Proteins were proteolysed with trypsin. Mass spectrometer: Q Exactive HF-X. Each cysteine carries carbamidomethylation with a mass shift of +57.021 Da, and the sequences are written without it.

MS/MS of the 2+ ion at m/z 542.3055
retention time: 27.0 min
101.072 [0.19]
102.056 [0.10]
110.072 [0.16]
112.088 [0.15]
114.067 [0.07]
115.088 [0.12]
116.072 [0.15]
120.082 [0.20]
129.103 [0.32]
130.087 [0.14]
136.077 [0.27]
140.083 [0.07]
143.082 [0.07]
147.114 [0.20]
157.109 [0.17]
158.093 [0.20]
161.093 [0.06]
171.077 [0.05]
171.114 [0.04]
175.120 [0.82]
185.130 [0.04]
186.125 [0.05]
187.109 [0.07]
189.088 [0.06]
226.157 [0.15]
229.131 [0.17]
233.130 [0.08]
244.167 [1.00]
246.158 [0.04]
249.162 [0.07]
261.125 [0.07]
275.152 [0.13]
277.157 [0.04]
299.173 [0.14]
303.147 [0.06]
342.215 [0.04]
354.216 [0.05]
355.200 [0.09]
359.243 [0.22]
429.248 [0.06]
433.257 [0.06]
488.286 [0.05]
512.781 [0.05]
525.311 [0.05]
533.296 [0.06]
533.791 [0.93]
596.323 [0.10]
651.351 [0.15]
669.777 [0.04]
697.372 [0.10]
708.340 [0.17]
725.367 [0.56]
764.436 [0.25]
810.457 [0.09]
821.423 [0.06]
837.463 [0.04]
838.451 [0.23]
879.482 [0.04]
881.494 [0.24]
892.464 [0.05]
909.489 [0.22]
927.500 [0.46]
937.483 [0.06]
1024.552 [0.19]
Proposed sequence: RYIYEIAR
Probability correct: 0.99
Next best: none in contention
Molecular formula: C50H78N14O13
Monoisotopic mass: 1082.5873 Da
Precursor error: +8.5 ppm
Explained intensity: 59%
Bonds covered: 7 of 7
Termini: one end was not made by the enzyme
Peaks accounted for:
ion	m/z
prec-NH3²⁺	533.791
y(1)	175.120
b(5)	725.367
y(7)	927.500
imm. Y	136.077
y(6)	764.436
a(7)	881.494
b(6)	838.451
y(3)	359.243
b(7)	909.489
y(1)-NH3	158.093
b(5)-NH3	708.340
y(1)-H2O	157.109
y(2)-NH3	229.131
imm. R-NH3	112.088
y(5)	651.351
b(4)	596.323
a(5)	697.372
imm. E	102.056
a(6)	810.457
internal YI-CO	249.162
b(2)-NH3	303.147
prec-H2O²⁺	533.296
b(6)-NH3	821.423
b(3)	433.257
y(4)	488.286
b(7)-NH3	892.464
y(2)	246.158
internal IA	185.130
y(3)-NH3	342.215
internal YI	277.157